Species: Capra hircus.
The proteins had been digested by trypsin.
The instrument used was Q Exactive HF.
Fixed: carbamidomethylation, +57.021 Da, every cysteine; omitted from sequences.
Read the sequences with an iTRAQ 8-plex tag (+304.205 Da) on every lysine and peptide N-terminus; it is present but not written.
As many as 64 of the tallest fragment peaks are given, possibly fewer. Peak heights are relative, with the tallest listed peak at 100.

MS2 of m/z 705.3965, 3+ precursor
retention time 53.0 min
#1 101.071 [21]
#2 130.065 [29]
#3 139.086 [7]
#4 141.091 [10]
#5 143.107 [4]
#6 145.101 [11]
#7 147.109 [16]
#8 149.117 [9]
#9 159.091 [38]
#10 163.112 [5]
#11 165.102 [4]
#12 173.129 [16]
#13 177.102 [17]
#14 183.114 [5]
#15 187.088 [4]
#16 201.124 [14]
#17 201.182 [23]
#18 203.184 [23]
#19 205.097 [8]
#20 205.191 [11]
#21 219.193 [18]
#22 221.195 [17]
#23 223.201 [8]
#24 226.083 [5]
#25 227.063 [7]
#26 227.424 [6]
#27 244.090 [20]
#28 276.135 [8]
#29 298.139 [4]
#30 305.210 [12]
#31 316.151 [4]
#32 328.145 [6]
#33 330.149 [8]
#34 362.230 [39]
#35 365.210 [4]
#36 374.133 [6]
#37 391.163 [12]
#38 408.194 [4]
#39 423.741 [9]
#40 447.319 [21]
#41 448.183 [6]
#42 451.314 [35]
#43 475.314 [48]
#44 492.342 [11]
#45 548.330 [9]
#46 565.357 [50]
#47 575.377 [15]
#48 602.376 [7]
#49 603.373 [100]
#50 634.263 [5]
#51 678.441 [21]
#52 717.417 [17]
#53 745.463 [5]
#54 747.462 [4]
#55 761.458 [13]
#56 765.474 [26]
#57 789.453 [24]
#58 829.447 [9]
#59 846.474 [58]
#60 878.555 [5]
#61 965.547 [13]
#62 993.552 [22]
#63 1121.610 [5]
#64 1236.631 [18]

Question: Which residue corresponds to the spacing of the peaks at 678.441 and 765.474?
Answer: The distance between the peaks is 87.033, which fits the residue mass of serine (S), 87.032.

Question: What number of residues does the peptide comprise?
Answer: Residue count: 13.

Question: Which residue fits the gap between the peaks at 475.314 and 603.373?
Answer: The step is 128.059; glutamine (Q) has residue mass 128.059 and matches it.

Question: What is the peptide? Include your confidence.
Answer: GLQWGFQDLSLNK [almost certain]

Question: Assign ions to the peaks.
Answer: immonium Q 101.071; immonium W 159.091; internal LS-CO 173.129; internal GF-CO 177.102; internal LS-H2O 183.114; internal LS 201.124; internal GF 205.097; internal QD 244.090; internal FQ 276.135; internal DLS-H2O 298.139; whole tag 305.210; internal DLS 316.151; b1 362.230; a2 447.319; internal GFQD 448.183; y1 451.314; b2 475.314; y2-NH3 548.330; y2 565.357; a3 575.377; b3 603.373; y3 678.441; y4-H2O 747.462; a4 761.458; y4 765.474; b4 789.453; b5-NH3 829.447; b5 846.474; y5 878.555; a6 965.547; b6 993.552; b7 1121.610; b8 1236.631

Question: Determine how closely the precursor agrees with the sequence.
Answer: The calculated value is m/z 705.4000, and the resulting error is -5.0 ppm.